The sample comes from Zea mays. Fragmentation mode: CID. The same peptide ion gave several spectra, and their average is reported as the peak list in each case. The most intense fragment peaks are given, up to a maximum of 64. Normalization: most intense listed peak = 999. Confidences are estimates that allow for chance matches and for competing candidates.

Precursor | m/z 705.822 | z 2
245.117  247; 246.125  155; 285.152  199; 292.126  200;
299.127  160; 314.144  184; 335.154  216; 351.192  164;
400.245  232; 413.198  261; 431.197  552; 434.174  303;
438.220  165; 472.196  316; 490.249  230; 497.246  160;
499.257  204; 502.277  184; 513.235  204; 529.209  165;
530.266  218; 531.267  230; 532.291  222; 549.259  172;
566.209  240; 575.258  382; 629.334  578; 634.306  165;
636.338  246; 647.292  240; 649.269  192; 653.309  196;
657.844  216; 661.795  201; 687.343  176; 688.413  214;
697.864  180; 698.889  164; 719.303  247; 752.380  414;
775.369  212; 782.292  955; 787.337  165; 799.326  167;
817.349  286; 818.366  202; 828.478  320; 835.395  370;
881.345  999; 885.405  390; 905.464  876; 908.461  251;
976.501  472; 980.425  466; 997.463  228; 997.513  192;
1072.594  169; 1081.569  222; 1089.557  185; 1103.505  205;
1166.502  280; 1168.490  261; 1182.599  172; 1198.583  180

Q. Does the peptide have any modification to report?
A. Yes: oxidation on M9.

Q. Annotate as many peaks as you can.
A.
566.209  y4
782.292  y6
881.345  y7
980.425  y8
1166.502  y9
245.117  b2
431.197  b3
530.266  b4
629.334  b5
434.174  y3-NH3
817.349  y7-CH4SO
575.258  y9-NH3++
413.198  b3-H2O
502.277  a4
818.366  y7-CH4SO M+1

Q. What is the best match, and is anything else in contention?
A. PFWVVSEDM(ox)ER 0.99

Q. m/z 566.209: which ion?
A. The signal at m/z 566.209 is annotated y4: the last 4 residues (DMER), charge 1+.

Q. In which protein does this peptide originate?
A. ATP-dependent Clp protease proteolytic subunit (clpP, P26567), residues 165 to 175.

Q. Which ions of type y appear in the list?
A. y4, y6, y7, y8 and y9.